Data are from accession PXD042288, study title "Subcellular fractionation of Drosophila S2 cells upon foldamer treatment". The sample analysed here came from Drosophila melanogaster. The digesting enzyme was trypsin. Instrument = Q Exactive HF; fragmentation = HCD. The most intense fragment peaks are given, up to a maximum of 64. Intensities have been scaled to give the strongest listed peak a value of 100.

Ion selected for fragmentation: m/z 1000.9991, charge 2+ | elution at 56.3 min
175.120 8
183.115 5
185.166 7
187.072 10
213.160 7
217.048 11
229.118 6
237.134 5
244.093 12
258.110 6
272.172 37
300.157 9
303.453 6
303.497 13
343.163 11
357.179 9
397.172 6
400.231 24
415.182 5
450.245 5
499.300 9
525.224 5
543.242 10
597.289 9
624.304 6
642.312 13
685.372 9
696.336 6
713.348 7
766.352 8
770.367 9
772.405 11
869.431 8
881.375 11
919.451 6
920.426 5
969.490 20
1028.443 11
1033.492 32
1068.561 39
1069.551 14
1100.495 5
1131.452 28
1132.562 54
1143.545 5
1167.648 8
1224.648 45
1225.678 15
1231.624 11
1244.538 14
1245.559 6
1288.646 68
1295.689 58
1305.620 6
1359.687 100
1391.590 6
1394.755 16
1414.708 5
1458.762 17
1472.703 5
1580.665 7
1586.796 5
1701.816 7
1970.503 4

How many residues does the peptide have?
18 residues in total.

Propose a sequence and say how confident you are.
GEIDQVAGVVNM[+15.9949]SWVQPR (confidence 99%)

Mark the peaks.
1359.69: y12, 1288.65: y11, 1295.69: y12-CH4SO, 1132.56: y9, 1224.65: y11-CH4SO, 1068.56: y9-CH4SO, 272.17: y2, 1033.49: y8, 400.23: y3, 969.49: y8-CH4SO, 1458.76: y13, 1394.76: y13-CH4SO, 642.31: b6, 244.09: internal DQ, 343.16: internal DQV, 1231.62: y10, 772.41: y6, 187.07: b2, 543.24: b5, 685.37: y5, 499.30: y4, 357.18: internal IDQ, 300.16: b3, 770.37: b8, 175.12: y1, 869.43: b9, 713.35: b7, 397.17: b4-H2O, 919.45: y7, 624.30: b6-H2O, 229.12: internal ID, 415.18: b4, 1586.80: y14, 525.22: b5-H2O